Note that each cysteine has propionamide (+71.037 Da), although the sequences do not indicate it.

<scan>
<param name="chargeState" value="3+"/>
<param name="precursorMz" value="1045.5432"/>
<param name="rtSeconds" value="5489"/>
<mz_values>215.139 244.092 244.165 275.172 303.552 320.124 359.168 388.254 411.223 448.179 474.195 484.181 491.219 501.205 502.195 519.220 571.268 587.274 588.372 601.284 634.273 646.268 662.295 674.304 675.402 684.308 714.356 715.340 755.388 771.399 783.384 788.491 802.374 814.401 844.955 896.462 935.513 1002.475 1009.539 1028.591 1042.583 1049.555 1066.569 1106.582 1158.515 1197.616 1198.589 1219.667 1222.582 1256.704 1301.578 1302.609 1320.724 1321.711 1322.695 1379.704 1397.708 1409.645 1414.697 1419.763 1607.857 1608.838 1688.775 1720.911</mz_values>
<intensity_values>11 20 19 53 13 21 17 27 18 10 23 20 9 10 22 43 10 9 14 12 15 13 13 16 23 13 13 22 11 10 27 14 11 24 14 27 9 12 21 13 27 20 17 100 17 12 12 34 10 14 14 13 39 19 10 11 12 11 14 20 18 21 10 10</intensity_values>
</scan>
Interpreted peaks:
y3 +AGK	275.172
y4 +L	388.254
y6 +SL	588.372
y7 +S	675.402
y8 +L	788.491
y9 +M[Oxidation]	935.513
y10 +N	1049.555
y11 +G	1106.582
y12 +L	1219.667
y13 +T	1320.724
y14 +V	1419.763
y16 +GM	1607.857
y17 +L	1720.911
b3 +GFD	320.124
b4 +Q	448.179
b5 +A	519.220
b7 +PV	715.340
b8 +V	814.401
b13	1301.578
b14 +I	1414.697
y11-CH4SO	1042.583
b5-H2O	501.205
b5-NH3	502.195
internal TL	215.139
internal DQ	244.092
internal PVVD	411.223
Best hit: GFDQAPVVDESGVILGMVTLGNM[Oxidation]LSSLLAGK 0.99
Modified residues: oxidation on M23 | Error: +1.2 ppm | Share of listed intensity explained: 54% | Cleavages seen: 19 of 30 | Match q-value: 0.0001 | Organism: Bos taurus | Measured neutral mass: 3133.608 Da | Order not fixed by the main ion series: G1-D3, P6-V7, D9-V13, G16-M17, S26-L27, A29-K31

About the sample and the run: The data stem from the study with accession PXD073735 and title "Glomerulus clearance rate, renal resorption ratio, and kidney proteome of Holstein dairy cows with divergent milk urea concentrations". The origin of the sample is Bos taurus. The sample: strain: German Holstein; material: kidney cortex and medulla; medium: total mixed ration, 15% crude protein. Digestion of the proteins employed trypsin. Measurements were performed with Q Exactive HF as the instrument.